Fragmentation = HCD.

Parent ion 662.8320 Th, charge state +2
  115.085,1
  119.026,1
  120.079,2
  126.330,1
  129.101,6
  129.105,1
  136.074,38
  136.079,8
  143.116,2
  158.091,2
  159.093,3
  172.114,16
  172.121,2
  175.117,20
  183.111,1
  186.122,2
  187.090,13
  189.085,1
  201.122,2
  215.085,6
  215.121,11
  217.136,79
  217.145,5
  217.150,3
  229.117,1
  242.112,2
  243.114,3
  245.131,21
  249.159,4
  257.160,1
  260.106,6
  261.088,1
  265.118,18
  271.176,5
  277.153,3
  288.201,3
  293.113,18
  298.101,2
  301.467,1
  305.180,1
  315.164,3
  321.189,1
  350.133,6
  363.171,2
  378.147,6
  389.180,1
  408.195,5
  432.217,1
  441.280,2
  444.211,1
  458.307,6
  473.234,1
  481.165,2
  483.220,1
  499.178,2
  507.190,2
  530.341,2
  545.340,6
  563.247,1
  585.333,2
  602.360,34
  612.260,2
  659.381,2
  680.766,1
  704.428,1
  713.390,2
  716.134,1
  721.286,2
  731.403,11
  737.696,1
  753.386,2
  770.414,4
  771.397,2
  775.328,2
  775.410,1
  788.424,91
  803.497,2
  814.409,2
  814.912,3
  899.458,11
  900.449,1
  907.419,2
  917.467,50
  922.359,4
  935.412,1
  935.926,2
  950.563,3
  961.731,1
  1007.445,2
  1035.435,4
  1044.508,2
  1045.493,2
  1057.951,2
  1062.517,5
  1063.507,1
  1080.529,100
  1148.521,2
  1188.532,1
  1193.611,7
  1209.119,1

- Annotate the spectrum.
  136.07  imm. Y
158.09  y1-NH3+
175.12  y1+
217.14  a2+
245.13  b2+
249.16  IY-CO internal
265.12  YE-CO internal
271.18  y2-NH3+
277.15  IY internal
288.20  y2+
293.11  YE internal
315.16  GSGL internal
350.13  YEG internal
408.20  b3+
441.28  y4-NH3+
458.31  y4+
545.34  y5+
585.33  y6-NH3+
602.36  y6+
713.39  y7-H2O+
731.40  y7+
770.41  y8-H2O+
771.40  y8-NH3+
788.42  y8+
899.46  y9-H2O+
917.47  y9+
1062.52  y10-H2O+
1063.51  y10-NH3+
1080.53  y10+
1193.61  y11+

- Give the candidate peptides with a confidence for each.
  MIYEGEGSGLIR, confident

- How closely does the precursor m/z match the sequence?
  The m/z calculates to 662.8319, so the error is +0.1 ppm.

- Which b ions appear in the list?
  b2 and b3.